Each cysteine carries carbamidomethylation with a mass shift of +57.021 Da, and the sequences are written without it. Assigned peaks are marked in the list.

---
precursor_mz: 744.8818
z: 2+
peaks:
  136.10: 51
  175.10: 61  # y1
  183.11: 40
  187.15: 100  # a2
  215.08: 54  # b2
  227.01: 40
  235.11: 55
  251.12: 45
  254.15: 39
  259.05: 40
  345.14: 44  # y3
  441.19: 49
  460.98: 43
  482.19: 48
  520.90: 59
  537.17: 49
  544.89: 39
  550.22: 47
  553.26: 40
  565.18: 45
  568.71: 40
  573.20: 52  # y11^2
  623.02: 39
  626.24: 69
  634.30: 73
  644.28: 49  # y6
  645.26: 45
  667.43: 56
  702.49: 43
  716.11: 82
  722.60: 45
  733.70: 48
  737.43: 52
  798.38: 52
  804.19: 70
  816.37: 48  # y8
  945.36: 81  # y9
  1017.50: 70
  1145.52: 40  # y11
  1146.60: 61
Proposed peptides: {"TIEEAETALADLGR": "99%"}
Mods: none | Theoretical neutral mass: 1487.7468 Da | Matched intensity: 25% | Cleavages seen: 7 of 13 | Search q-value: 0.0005 | Source protein: Phosphoglucosamine mutase (glmM, Q116W4) | Organism: Trichodesmium erythraeum

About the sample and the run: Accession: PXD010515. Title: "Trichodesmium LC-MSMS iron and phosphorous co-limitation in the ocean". The sample originates from Trichodesmium erythraeum IMS101. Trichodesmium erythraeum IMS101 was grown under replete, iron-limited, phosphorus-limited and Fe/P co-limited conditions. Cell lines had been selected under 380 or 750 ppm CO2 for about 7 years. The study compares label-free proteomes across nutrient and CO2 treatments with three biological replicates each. The sample: strain: IMS101. The sample was digested using trypsin. What were the spectra measured on? Orbitrap Fusion. Low-resolution MS/MS; allow 0.5 m/z on fragment masses.